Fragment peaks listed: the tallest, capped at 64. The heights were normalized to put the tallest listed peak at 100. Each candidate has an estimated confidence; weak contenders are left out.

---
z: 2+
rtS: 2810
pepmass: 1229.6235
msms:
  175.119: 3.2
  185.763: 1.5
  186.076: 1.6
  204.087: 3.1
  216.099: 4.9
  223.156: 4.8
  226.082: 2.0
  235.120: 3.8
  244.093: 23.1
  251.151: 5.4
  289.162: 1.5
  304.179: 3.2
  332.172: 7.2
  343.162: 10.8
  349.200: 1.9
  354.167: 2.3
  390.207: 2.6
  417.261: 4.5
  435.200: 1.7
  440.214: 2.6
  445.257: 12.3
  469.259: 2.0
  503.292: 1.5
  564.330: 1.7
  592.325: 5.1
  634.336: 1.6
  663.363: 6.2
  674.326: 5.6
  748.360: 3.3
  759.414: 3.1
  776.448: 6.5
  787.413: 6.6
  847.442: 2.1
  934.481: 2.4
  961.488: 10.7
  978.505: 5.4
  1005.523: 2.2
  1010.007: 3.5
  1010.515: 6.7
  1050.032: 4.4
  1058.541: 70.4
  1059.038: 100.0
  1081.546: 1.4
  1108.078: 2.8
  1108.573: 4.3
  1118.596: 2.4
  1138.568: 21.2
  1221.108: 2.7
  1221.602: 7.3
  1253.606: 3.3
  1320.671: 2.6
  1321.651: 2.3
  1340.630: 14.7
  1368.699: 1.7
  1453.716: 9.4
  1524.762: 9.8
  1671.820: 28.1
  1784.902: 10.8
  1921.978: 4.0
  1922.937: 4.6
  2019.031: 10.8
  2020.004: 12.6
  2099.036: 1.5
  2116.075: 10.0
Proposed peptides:
1) NEVPPHIFAISDGAYVNMLTNR (99%)
Molecular formula: C109H168N30O33S
Calculated monoisotopic mass: 2457.2111 Da
Bond coverage: 19 of 21
Observed mass: 2457.232 Da
Peak assignments:
* 1059.038 = y19^2 13C
* 1058.541 = y19^2
* 1671.820 = y15
* 244.093 = b2
* 1138.568 = y10
* 1340.630 = y12
* 445.257 = int(PPHI)
* 343.162 = b3
* 2019.031 = y18
* 1784.902 = y16
* 961.488 = y17^2
* 2116.075 = y19
* 1524.762 = y14
* 1453.716 = y13
* 1221.602 = p-17^2 13C
* 332.172 = int(PPH)
* 1010.515 = y8
* 787.413 = b7
* 663.363 = int(PPHIFA)
* 674.326 = b6
* 251.151 = int(HI)
* 592.325 = int(PPHIF)
* 216.099 = a2
* 223.156 = int(HI-28)
* 1050.032 = y19-17^2
* 1108.573 = y20^2 13C
* 1921.978 = y17
* 235.120 = int(PH)
* 1010.007 = y18^2
* 1253.606 = y11
* 175.119 = y1
* 759.414 = a7
* 1108.078 = y20^2
* 1221.108 = p-17^2
* 1320.671 = b12
* 440.214 = b4
* 390.207 = y3
* 1118.596 = b10
* 934.481 = b8
* 1005.523 = b9
* 847.442 = y7
* 226.082 = b2-18
* 469.259 = int(HIFA)
* 634.336 = y5
* 2099.036 = y19-17
* 503.292 = y4
* 289.162 = y2
* 1081.546 = y9

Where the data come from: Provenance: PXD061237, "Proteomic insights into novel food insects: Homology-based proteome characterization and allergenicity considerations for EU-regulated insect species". Conditions of this sample: material: dried whole insect powder. Protein digestion was performed with trypsin. Run on Q Exactive HF.